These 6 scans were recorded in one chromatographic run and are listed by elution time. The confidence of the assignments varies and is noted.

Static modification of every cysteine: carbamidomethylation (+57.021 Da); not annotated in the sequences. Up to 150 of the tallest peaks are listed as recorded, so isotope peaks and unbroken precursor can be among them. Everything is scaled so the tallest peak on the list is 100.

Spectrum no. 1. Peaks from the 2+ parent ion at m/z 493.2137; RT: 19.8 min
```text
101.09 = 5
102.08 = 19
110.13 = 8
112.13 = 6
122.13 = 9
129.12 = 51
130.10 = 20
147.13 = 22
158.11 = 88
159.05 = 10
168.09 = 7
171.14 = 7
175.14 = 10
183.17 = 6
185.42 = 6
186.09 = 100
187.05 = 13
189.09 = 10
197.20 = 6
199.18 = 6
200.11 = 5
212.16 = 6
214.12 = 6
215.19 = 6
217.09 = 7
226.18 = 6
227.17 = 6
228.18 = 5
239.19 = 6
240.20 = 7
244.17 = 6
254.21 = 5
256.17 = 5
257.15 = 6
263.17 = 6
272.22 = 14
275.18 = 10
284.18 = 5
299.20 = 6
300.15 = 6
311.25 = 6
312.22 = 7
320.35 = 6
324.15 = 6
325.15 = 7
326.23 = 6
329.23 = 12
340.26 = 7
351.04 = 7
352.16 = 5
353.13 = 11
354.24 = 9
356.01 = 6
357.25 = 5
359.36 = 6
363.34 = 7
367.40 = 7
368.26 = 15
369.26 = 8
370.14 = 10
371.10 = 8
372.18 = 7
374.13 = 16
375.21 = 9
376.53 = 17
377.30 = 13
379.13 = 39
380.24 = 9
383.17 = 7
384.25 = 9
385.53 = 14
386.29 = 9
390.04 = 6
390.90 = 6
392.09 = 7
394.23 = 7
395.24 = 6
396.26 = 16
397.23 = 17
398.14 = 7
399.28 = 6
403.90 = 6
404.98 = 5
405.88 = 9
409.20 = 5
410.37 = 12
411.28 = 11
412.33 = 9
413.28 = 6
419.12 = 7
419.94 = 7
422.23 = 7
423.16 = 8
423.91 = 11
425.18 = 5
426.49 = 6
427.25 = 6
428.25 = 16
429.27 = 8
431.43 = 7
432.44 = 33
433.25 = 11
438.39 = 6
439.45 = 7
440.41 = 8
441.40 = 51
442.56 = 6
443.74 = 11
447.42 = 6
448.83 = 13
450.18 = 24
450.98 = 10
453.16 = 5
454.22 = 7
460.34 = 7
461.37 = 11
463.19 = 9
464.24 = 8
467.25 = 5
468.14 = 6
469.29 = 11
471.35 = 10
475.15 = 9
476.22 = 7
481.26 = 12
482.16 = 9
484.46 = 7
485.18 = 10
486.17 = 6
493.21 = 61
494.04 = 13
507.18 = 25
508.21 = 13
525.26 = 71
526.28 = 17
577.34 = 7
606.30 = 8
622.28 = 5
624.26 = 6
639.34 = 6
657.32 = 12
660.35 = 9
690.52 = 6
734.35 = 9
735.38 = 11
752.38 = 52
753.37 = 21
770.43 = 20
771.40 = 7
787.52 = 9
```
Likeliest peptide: no confident match
Neutral mass: 984.413 Da

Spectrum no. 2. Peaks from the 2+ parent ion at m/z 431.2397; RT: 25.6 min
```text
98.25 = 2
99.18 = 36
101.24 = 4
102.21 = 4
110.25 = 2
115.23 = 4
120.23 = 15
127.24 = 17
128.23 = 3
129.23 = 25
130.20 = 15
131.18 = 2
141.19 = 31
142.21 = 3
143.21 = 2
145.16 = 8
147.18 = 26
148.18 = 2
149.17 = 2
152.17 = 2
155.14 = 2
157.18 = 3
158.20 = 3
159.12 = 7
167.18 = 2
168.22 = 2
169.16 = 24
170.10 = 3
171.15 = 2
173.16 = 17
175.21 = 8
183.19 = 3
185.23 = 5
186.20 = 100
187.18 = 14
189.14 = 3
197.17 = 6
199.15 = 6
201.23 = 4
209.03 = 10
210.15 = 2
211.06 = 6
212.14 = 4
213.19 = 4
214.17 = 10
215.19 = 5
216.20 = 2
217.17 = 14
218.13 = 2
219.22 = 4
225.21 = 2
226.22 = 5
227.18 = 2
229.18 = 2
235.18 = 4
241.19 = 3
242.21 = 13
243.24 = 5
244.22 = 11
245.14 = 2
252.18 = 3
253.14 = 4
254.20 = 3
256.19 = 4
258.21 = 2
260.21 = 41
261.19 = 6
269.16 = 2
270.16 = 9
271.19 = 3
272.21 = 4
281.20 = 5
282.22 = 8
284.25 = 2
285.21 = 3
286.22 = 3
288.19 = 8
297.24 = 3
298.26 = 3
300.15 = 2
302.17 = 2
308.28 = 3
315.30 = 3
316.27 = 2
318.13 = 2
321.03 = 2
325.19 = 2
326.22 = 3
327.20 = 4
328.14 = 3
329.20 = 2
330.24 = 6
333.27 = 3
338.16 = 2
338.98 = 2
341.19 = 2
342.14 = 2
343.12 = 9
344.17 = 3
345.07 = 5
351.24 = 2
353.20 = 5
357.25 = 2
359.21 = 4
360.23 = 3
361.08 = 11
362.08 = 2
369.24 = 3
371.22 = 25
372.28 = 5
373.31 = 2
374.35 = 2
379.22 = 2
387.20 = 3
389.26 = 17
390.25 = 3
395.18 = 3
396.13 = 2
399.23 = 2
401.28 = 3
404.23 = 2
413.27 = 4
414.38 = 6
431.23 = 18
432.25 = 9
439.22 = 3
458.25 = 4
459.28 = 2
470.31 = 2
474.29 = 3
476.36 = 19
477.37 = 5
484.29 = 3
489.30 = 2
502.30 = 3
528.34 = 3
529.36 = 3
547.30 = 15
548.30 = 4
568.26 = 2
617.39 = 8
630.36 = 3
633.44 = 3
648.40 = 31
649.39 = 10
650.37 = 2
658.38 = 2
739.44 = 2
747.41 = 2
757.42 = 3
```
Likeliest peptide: NVTASELK
Confidence: 98%
Alternatives: none in contention
Neutral mass: 860.465 Da
Fragment annotation: 129.23 = y1-H2O, 147.18 = y1, 186.20 = a2, 197.17 = b2-NH3, 214.17 = b2, 242.21 = y2-H2O, 260.21 = y2, 369.24 = b4-NH3, 371.22 = y3-H2O, 389.26 = y3, 390.25 = y3 13C, 458.25 = y4-H2O, 476.36 = y4, 477.37 = y4 13C, 547.30 = y5, 548.30 = y5 13C, 630.36 = y6-H2O, 648.40 = y6, 649.39 = y6 13C

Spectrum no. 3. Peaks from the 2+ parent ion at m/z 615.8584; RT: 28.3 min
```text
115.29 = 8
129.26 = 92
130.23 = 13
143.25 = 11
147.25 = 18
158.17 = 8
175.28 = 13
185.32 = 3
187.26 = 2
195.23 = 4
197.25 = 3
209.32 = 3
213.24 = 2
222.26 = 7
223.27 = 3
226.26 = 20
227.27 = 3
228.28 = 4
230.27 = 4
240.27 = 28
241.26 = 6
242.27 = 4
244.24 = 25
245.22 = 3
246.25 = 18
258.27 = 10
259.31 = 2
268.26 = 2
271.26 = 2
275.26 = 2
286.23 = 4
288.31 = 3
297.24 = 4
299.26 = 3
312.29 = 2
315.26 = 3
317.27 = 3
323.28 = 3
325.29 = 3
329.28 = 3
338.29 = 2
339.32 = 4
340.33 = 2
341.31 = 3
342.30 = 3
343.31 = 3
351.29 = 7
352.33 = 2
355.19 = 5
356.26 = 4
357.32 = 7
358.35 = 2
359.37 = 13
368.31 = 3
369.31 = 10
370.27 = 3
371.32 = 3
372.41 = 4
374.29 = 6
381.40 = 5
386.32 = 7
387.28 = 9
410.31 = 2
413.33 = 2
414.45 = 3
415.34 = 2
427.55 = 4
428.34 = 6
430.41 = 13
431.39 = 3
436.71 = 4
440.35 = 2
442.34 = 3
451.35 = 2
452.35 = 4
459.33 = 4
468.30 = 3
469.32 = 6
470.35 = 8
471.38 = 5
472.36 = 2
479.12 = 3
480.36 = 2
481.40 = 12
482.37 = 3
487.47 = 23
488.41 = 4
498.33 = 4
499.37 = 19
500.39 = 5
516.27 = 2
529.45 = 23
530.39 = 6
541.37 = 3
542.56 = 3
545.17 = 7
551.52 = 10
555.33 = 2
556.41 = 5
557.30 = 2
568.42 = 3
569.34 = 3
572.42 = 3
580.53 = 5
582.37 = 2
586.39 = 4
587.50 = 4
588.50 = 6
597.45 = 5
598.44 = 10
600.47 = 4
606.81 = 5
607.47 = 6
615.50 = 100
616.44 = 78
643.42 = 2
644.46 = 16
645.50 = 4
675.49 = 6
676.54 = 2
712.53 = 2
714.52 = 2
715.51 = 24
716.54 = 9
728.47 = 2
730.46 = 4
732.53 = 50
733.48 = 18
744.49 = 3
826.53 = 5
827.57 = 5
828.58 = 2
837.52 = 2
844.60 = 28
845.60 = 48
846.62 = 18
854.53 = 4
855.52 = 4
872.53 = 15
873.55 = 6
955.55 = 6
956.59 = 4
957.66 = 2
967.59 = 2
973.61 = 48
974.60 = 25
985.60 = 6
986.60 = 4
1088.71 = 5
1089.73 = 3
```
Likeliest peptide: QKELQSLKEK
Confidence: 95%
Alternatives: none in contention
Neutral mass: 1229.702 Da
Fragment annotation: 129.26 = y1-H2O, 147.25 = y1, 240.27 = b2-NH3, 258.27 = y2-H2O, 368.31 = b3-H2O, 369.31 = b3-NH3, 370.27 = b3-NH3 13C, 387.28 = y3-NH3, 481.40 = b4-H2O, 499.37 = b4, 586.39 = y5-H2O, 715.51 = y6-NH3, 716.54 = y6-NH3 13C, 732.53 = y6, 733.48 = y6 13C, 845.60 = y7, 846.62 = y7 13C, 955.55 = b8, 974.60 = y8

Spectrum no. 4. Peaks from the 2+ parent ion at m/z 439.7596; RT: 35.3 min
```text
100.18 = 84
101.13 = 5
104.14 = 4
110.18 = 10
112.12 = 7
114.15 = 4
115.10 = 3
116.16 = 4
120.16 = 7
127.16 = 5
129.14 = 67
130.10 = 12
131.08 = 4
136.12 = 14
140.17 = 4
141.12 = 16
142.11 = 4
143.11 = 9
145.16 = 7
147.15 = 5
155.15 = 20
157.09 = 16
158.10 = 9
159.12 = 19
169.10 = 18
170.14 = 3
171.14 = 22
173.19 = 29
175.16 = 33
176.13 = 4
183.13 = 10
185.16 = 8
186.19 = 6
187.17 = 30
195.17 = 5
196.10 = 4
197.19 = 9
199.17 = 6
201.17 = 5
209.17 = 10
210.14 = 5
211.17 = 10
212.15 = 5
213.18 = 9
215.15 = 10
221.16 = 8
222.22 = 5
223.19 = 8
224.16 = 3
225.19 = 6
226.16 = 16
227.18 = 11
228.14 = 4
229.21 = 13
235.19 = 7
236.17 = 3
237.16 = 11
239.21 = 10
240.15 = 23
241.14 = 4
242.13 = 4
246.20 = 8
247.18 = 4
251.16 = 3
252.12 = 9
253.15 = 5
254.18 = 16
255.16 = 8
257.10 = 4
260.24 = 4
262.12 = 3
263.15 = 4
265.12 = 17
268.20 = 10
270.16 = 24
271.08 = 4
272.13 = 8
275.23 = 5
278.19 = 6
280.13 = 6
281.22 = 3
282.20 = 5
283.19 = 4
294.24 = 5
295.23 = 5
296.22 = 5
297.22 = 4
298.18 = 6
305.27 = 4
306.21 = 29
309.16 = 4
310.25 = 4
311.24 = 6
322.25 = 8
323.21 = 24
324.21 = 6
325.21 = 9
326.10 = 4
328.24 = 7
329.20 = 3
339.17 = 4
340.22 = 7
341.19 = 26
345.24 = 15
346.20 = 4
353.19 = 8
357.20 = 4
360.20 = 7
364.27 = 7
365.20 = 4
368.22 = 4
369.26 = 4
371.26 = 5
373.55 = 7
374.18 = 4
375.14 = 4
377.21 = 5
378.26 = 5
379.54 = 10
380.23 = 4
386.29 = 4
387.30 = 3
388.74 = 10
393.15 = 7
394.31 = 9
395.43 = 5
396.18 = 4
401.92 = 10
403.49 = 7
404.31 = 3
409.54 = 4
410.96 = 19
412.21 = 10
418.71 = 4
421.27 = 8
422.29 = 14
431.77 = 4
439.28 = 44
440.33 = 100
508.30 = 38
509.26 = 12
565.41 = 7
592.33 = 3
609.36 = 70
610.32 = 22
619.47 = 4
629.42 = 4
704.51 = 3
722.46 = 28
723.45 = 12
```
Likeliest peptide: GVITYVAR
Confidence: 98%
Alternatives: none in contention
Neutral mass: 877.505 Da
Fragment annotation: 129.14 = a2, 136.12 = Imm-Y, 157.09 = b2, 175.16 = y1, 246.20 = y2, 252.12 = b3-H2O, 270.16 = b3, 328.24 = y3-NH3, 345.24 = y3, 353.19 = b4-H2O, 371.26 = b4, 508.30 = y4, 509.26 = y4 13C, 592.33 = y5-NH3, 609.36 = y5, 610.32 = y5 13C, 722.46 = y6, 723.45 = y6 13C

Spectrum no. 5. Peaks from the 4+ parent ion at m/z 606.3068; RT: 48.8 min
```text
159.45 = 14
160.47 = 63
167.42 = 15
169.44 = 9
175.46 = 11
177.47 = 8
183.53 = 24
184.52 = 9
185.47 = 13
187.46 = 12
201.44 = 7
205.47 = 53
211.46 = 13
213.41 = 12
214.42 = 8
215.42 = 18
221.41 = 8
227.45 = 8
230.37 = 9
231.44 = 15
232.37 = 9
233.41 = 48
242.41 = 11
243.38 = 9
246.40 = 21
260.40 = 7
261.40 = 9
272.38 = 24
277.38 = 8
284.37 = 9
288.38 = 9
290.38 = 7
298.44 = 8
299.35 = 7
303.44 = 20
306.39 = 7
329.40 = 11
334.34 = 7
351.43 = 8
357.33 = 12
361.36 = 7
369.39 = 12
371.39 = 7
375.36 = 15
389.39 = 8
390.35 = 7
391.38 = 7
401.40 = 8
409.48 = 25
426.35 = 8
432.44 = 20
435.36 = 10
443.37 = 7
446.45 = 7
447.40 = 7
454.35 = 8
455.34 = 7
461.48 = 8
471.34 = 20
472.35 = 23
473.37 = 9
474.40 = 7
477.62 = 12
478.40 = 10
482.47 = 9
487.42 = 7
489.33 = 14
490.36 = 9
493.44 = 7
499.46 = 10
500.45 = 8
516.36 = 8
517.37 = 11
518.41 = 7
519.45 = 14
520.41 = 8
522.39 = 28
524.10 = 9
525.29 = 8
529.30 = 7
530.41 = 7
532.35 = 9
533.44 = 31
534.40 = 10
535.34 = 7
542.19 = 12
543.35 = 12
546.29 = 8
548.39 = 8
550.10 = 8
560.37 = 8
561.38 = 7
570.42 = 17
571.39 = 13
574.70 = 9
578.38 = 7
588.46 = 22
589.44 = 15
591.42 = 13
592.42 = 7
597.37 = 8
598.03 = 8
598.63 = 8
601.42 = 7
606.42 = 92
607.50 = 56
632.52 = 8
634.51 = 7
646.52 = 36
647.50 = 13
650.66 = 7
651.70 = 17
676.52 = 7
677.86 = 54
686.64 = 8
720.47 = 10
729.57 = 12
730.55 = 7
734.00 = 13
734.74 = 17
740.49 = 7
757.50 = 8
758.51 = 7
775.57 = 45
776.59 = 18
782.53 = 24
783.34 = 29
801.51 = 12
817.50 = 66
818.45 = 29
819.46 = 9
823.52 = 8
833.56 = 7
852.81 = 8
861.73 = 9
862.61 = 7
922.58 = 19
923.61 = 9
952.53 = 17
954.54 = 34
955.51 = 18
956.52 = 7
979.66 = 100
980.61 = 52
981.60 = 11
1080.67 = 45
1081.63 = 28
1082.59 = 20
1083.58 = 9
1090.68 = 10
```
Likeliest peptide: QMNDVLGTPLSALKHPETDEAR
Confidence: 99%
Alternatives: none in contention
Neutral mass: 2421.198 Da
Fragment annotation: 175.46 = y1, 246.40 = y2, 357.33 = y3-H2O or b3-NH3, 375.36 = y3, 471.34 = b4-H2O, 472.35 = y4-H2O or b4-NH3, 489.33 = b4, 588.46 = b5, 591.42 = y5, 592.42 = y5 13C, 720.47 = y6, 734.00 = y13++, 740.49 = b7-H2O, 782.53 = y14++, 817.50 = y7, 818.45 = y7 13C, 861.73 = y16++, 954.54 = y8, 955.51 = y8 13C

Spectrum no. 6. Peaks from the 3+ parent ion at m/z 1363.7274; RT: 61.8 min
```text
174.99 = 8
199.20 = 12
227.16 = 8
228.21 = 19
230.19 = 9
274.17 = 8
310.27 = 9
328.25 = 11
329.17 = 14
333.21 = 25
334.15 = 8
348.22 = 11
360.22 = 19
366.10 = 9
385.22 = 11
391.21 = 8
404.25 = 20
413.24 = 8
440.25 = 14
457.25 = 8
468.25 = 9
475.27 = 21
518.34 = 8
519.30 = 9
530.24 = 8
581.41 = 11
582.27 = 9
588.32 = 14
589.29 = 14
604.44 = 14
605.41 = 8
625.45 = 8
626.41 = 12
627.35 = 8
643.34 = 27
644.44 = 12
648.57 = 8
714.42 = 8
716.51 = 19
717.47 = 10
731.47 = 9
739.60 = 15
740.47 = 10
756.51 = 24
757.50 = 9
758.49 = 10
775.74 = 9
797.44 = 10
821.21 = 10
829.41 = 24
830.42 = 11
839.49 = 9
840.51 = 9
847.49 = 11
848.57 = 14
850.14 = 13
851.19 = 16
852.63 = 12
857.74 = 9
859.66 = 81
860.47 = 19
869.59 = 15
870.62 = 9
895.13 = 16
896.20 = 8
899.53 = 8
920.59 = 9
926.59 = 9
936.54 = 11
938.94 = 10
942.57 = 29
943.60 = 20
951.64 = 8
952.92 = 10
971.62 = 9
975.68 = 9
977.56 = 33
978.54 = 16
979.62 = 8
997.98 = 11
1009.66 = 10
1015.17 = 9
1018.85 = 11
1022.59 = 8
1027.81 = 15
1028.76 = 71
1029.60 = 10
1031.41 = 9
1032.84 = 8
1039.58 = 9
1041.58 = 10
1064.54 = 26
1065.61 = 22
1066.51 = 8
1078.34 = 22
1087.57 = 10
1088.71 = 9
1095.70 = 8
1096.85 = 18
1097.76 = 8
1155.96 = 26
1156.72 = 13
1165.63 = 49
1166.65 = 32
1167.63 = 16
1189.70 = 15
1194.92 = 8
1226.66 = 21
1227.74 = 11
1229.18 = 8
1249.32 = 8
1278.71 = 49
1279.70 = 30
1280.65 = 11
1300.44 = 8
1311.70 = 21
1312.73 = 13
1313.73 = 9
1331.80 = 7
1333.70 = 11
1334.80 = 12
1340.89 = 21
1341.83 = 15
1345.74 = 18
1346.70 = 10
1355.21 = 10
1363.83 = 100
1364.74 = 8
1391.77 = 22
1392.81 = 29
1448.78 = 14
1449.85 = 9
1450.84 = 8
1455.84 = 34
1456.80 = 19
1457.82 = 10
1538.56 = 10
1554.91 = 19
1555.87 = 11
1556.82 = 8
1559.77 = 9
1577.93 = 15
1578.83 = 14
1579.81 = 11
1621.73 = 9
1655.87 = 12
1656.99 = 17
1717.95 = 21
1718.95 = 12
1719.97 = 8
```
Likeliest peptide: unidentified
Neutral mass: 4088.160 Da

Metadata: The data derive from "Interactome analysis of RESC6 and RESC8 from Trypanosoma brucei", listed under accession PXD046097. Taxonomy: Trypanosoma brucei. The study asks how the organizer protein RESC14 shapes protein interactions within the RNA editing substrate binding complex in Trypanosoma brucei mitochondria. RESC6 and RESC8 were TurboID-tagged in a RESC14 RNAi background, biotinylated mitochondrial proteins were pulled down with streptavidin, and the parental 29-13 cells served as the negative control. The sample: strain: procyclic form 29-13; material: mitochondrial extract; extract: streptavidin pulldown of biotinylated proteins; genotype: RESC8-TurboID, RESC14 RNAi. Proteins were proteolysed with trypsin. Fragmentation: HCD; instrument: Orbitrap Fusion Lumos. Fragment masses are of low resolution, good to about 0.5 m/z.